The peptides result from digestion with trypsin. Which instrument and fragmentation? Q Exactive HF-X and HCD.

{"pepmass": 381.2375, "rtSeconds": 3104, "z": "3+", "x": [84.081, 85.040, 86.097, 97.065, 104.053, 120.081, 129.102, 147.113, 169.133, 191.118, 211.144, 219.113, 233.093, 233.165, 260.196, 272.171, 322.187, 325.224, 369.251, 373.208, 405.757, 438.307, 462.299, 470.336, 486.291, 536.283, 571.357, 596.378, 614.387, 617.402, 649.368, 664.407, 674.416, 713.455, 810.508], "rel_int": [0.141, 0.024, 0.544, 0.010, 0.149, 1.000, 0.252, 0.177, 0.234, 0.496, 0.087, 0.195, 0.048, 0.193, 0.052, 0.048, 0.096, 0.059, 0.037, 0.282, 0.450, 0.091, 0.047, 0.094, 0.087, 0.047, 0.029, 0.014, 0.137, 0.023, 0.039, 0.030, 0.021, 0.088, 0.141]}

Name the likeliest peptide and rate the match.
AFLPVKLPEK
Reliability: 99%

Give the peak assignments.
147.113  y(1)
373.208  y(3)
486.291  y(4)
614.387  y(5)
713.455  y(6)
810.508  y(7)
405.757  y(7)++
462.299  y(8)++
219.113  b(2)
129.102  y(1)-H2O
596.378  y(5)-H2O
191.118  a(2)
211.144  int LP
325.224  int PVK
438.307  int LPVK
664.407  int PVKLPE
84.081  imm. K-NH3
86.097  imm. L/I
120.081  imm. F

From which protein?
Protein TASOR (Tasor, Q69ZR9), residues 376 to 385.

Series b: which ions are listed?
b2.

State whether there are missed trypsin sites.
1 skipped, after K6.

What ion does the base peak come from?
That's imm. F at m/z 120.081, in other words the immonium ion of phenylalanine.